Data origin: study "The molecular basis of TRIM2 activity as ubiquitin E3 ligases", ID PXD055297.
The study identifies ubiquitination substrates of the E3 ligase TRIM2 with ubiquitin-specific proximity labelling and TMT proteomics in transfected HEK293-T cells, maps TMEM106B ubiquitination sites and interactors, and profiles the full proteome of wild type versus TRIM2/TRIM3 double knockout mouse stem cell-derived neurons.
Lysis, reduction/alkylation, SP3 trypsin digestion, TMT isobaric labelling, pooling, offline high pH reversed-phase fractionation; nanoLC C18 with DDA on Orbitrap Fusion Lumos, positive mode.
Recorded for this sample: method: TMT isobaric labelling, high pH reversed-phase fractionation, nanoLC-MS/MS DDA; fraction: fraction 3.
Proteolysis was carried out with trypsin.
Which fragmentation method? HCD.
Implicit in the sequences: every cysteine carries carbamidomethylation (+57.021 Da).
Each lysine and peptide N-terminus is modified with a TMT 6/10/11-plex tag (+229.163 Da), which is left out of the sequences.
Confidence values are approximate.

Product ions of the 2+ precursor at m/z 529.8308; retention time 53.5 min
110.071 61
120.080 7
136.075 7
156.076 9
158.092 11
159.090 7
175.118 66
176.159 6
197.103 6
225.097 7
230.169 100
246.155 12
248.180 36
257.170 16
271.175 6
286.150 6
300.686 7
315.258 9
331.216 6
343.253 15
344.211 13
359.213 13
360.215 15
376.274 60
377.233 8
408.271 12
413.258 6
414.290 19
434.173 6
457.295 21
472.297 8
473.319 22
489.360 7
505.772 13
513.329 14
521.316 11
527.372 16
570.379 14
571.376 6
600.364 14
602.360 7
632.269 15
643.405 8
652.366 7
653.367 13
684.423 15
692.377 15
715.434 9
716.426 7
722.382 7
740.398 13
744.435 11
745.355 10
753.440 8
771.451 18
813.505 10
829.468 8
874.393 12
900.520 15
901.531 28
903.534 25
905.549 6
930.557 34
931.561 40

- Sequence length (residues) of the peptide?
  Length: 7 residues.

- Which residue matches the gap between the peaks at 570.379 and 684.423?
  The step is 114.044; asparagine (N) has residue mass 114.043 and matches it.

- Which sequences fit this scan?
  NILNSIR
Chance of being right: 0.98

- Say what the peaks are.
  * 175.118 = y1
* 602.360 = y5
* 344.211 = b1
* 457.295 = b2
* 570.379 = b3
* 684.423 = b4
* 771.451 = b5
* 158.092 = y1-NH3
* 271.175 = y2-NH3
* 753.440 = b5-H2O
* 521.316 = precursor-NH3^2
* 230.169 = cleaved tag

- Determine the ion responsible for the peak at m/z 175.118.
  At m/z 175.118: y1, corresponding to the last residue (R), charge 1+.

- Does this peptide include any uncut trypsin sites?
  There are none.

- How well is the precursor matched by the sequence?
  Theoretical m/z = 529.8296, thus error = +2.2 ppm.